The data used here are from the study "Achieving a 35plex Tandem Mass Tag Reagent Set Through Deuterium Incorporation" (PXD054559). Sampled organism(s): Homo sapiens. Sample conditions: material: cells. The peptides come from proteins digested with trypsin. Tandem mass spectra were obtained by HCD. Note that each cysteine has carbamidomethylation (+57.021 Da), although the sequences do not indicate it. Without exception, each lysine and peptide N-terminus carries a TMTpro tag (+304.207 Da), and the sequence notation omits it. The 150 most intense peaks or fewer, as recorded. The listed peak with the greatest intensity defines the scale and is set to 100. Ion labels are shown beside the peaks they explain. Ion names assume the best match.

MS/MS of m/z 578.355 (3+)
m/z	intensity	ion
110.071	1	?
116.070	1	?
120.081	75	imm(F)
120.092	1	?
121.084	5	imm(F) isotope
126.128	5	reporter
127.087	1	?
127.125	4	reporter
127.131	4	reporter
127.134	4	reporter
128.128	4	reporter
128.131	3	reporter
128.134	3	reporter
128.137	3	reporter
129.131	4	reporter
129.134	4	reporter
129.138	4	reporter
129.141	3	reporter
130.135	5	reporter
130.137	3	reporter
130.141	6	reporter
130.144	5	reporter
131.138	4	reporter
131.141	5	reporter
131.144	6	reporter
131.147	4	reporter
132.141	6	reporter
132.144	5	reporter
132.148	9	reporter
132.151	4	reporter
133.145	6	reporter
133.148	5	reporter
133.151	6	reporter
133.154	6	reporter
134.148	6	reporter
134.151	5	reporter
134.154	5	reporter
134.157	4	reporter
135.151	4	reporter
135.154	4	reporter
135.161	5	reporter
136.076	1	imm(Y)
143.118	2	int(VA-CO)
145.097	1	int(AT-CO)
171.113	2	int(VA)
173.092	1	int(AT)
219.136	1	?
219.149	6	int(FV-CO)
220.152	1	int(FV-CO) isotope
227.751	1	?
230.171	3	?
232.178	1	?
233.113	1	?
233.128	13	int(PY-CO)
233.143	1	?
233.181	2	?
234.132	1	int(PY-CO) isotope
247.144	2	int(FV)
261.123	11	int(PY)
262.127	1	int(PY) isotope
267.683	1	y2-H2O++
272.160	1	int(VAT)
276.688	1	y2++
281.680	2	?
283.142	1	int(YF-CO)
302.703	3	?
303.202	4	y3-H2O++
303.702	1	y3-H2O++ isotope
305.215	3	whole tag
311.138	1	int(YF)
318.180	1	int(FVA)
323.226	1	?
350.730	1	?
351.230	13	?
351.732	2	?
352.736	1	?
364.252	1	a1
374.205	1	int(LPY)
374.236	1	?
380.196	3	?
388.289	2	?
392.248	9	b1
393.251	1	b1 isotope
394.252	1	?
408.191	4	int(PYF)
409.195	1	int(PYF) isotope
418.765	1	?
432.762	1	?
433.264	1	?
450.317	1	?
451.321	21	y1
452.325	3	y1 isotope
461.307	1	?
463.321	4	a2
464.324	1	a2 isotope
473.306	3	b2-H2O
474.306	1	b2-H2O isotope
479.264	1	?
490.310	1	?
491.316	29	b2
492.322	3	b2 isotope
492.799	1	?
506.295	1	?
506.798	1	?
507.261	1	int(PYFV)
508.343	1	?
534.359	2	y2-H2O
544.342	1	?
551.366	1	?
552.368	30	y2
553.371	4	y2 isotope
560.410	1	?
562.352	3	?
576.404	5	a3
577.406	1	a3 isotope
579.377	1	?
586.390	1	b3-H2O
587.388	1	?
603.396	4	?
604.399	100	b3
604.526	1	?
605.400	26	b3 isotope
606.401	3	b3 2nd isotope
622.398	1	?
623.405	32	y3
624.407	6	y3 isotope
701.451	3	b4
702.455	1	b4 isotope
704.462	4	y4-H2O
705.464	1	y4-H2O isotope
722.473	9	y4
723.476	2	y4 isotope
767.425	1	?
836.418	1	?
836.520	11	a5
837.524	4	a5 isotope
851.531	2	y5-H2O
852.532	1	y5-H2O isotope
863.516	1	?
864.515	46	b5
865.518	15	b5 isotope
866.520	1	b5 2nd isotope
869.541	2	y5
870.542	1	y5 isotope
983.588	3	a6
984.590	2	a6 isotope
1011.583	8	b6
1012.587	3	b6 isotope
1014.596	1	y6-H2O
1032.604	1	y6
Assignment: SVLPYFVATK
Probability: 0.99
Not ruled out: none close
Mods: only the fixed ones | Chemical formula: C71[13C]14H135N13[15N]4O20 | Explained intensity: 92% | Cleavages seen: 9 of 9 | Source protein: Very-long-chain 3-oxoacyl-CoA reductase (HSD17B12, Q53GQ0) | Location: 229-238 | Taxon: Homo sapiens | Observed mass: 1732.043 Da | Termini: one end was not made by the enzyme